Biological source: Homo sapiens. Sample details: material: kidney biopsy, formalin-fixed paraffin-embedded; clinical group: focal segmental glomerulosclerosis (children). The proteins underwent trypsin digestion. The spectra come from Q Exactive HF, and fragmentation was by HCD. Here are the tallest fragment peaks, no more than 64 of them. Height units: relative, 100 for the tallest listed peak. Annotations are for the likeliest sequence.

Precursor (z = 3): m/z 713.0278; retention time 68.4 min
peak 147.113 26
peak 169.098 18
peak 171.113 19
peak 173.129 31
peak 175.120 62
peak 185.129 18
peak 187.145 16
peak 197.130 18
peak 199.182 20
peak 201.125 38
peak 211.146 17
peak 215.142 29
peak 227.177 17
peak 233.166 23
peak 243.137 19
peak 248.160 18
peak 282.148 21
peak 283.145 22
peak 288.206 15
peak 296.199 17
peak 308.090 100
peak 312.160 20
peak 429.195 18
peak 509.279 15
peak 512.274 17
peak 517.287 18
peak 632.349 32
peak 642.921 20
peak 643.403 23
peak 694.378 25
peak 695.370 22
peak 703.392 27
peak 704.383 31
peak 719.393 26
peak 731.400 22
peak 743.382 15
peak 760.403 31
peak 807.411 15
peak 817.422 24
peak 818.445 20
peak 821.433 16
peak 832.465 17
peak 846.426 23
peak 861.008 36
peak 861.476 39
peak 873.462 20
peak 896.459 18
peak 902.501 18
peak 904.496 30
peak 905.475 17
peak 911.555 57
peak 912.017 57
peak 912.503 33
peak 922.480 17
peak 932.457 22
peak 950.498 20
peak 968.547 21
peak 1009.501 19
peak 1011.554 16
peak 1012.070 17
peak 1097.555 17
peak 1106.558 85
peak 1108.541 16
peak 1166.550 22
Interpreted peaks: 1106.558 (y9), 175.120 (y1), 846.426 (y7), 731.400 (y6), 282.148 (b3-H2O), 1009.501 (y8), 429.195 (b4), 185.129 (a2)
Peptide candidates:
#1 (fo)-ALSEIAGM(ox)TLPYDTLDQVR - long shot, 25%
#2 ALS(fo)EIAGM(ox)TLPYDTLDQVR - long shot, 10%
Too few site-determining ions to place the modification firmly.